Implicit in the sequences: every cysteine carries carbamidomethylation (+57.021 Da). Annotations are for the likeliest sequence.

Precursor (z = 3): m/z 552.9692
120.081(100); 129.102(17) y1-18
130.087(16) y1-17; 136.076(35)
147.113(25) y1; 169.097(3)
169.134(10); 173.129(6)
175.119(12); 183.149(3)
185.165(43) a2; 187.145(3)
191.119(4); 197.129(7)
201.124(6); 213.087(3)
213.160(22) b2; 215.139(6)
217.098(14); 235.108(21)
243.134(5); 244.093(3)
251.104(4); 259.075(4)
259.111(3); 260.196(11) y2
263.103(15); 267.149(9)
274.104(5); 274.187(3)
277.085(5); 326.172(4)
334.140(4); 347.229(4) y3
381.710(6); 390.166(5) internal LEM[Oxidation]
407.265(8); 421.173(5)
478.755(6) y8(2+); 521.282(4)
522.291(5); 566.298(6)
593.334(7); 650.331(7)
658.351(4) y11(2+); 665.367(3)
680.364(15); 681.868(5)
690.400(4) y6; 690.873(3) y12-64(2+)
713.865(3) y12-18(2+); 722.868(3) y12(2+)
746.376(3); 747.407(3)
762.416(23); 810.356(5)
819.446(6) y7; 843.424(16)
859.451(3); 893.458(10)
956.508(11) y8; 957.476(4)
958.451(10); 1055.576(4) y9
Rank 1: VLEM[Oxidation]IVHETELSIK (99%)
Modified residues: oxidation on M4; Calculated mass: 1655.8804 Da; Precursor mass error: +3.2 ppm; Matched intensity: 30%; From protein: Importin N-terminal domain-containing protein (imb-3, Q9N5V3); Position in protein: 88-101; Species: Caenorhabditis elegans; Stretches of unproven order: V1-L2, M4-I5, T9-L11

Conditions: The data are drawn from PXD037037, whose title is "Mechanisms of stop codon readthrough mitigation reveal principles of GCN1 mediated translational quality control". Species listed for the study: Caenorhabditis elegans and Homo sapiens. The enzyme used for digestion was trypsin. The instrument was Q Exactive HF, and the fragmentation method was HCD.